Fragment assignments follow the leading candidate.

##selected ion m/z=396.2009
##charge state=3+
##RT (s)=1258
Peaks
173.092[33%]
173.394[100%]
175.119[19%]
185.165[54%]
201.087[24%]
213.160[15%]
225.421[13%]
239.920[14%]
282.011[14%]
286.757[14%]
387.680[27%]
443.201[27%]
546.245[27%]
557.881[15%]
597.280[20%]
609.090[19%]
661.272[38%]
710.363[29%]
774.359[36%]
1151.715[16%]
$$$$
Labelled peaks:
| m/z | ion |
|---|---|
| 185.165 | a2 |
| 661.272 | y5 |
| 774.359 | y6 |
| 173.092 | internal AE-CO |
| 710.363 | y6-CH4SO |
| 443.201 | y7-H2O++ |
| 546.245 | y4 |
| 387.680 | y6++ |
| 201.087 | internal AE |
| 175.119 | y1 |
| 213.160 | b2 |
Peptide call: IVAELDSM[Oxidation]HR, confident, 99%
Modifications: oxidation on M8; Calculated monoisotopic mass: 1185.5812 Da; Precursor mass error: -0.3 ppm; Share of listed intensity explained: 59%; Backbone bonds with an ion: 5 of 9; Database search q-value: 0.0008; Protein: Ribonuclease D (rnd, A0A0D8FRB8); Precursor neutral mass: 1185.581 Da

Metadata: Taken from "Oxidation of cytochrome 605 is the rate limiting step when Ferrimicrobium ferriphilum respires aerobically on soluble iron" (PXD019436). The sample was sourced from Ferrimicrobium acidiphilum DSM 19497. The sample: run type: fraction series; strain: DSM 19497; material: cells; fraction: basic reverse phase fraction 08. The digestion used trypsin. Spectra from Orbitrap Fusion, fragmentation method HCD.